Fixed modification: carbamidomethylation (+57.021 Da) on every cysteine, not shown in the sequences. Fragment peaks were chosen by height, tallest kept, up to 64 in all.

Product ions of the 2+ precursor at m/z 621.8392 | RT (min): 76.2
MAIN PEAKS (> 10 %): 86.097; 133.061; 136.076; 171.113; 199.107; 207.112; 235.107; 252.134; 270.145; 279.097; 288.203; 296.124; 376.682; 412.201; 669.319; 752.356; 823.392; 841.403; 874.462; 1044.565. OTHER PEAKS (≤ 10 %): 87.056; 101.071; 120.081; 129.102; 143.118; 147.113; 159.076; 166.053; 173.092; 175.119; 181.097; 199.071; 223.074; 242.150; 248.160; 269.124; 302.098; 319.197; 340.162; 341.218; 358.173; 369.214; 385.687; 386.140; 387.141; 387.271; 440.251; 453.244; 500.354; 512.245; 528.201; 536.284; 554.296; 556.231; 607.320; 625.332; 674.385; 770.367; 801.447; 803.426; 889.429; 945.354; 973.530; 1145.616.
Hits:
1. PTAVAEANAVATK: 99%
Modified residues: none; Chemical formula: C53H91N15O19; Theoretical neutral mass: 1241.6616 Da; Precursor mass error: +1.8 ppm; Share of listed intensity explained: 26%; Backbone bonds with an ion: 9 of 12; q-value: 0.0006; Specificity: one end was not made by the enzyme; Order not shown by the fragments: A7-V10
Fragment annotation:
- immonium N, 87.056
- y1-H2O, 129.102
- y1, 147.113
- a2, 171.113
- b2-H2O, 181.097
- b2, 199.107
- a3, 242.150
- y2, 248.160
- b3-H2O, 252.134
- b3, 270.145
- y3, 319.197
- a4, 341.218
- b4, 369.214
- b5, 440.251
- y7, 674.385
- y8, 803.426
- y9, 874.462
- y10, 973.530
- y11, 1044.565
- y12, 1145.616

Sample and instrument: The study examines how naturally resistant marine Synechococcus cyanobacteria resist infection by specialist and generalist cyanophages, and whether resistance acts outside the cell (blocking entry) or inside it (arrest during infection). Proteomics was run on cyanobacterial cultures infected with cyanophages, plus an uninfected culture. Sample details: organism: Synechococcus; treatment: uninfected. Digested with trypsin. Which instrument and fragmentation? Q Exactive and HCD.